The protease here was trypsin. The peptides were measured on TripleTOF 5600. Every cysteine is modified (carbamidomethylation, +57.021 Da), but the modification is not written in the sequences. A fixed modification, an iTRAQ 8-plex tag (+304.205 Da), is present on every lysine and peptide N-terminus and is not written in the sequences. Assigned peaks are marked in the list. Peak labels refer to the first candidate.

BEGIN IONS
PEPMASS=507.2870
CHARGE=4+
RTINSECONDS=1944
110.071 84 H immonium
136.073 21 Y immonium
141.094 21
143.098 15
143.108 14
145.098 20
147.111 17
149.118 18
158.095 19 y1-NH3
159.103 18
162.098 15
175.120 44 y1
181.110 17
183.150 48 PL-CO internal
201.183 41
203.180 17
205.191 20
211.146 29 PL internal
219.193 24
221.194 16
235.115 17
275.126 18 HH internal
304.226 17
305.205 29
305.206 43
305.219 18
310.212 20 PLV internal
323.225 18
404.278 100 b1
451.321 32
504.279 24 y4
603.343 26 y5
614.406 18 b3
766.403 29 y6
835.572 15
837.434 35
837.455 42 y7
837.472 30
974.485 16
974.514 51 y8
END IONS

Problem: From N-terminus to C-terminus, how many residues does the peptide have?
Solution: 15 amino acid residues.

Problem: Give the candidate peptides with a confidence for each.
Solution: VPLVAMHHAYVVTER - almost certain

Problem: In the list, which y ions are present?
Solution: y1, y4, y5, y6, y7 and y8.

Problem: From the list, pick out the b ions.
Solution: b1 and b3.